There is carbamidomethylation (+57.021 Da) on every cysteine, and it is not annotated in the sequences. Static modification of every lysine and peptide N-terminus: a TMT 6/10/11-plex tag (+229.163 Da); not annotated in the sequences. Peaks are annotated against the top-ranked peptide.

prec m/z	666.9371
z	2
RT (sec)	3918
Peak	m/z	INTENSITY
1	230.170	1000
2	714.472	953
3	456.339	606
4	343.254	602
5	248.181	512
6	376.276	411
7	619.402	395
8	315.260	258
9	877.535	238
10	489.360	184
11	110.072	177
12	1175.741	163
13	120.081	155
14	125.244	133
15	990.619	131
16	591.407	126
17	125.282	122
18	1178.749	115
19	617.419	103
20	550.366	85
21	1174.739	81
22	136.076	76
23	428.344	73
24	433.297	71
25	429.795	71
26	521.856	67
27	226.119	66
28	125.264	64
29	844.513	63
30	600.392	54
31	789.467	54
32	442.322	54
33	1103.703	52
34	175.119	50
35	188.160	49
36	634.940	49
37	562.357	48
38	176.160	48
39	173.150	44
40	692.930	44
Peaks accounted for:
136.08: imm(Y)
226.12: internal PQ
230.17: cleaved tag
315.26: a1
343.25: b1
376.28: y1
428.34: a2
456.34: b2
489.36: y2
591.41: a3
600.39: y3-NH3
617.42: y3
619.40: b3
714.47: y4
844.51: b5
877.54: y5
990.62: y6
Rank 1: LLYPQLK
Reliability: high, 99%
Modified residues: only the fixed ones
Precursor error: +1.0 ppm
Matched intensity: 70%
Protein: 3-hydroxyisobutyryl-CoA hydrolase (HIBCH, A0A8C5FIX2)
Protein's organism: Gadus morhua
Order not fixed by the main ion series: none

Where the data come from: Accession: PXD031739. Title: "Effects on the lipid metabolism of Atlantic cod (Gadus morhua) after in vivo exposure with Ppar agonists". Source species: Gadus morhua. The sample: material: liver. Protease: trypsin. MS/MS on Q Exactive, fragmentation by HCD.